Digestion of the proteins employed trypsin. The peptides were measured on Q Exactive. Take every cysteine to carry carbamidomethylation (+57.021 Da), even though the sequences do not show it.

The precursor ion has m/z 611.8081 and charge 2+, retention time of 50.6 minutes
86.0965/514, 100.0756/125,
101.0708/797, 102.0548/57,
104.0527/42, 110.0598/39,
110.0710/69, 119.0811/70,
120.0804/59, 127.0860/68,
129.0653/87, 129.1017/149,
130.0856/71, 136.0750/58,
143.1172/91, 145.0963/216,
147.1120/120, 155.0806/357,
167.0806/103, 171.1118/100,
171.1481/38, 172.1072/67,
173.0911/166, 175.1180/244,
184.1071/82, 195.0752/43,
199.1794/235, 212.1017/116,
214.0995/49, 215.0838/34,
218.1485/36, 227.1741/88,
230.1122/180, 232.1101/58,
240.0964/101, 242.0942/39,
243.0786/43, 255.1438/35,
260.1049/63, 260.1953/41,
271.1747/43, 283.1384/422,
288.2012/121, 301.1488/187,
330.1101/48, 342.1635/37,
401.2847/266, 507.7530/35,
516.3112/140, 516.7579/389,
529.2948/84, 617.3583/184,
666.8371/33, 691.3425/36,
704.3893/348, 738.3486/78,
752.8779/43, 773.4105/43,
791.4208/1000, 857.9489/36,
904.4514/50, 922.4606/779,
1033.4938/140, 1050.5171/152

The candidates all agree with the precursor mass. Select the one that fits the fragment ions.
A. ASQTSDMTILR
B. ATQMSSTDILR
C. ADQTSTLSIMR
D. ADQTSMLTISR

Answer: B, ATQMSSTDILR.

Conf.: near certain
Assigned peaks: imm(L/I) at 86.10, imm(Q) at 101.07, imm(M) at 104.05, a2 at 145.10, b2-H2O at 155.08, b2 at 173.09, y1 at 175.12, int IL-CO at 199.18, int TQ-H2O at 212.10, int IL at 227.17, int TQ at 230.11, int QM-CO at 232.11, int QM at 260.10, y2-NH3 at 271.17, b3-H2O at 283.14, y2 at 288.20, b3 at 301.15, y3 at 401.28, y4 at 516.31, y9-H2O++ at 516.76, y5 at 617.36, y6 at 704.39, y7-H2O at 773.41, y7 at 791.42, y8-H2O at 904.45, y8 at 922.46, y9-NH3 at 1033.49, y9 at 1050.52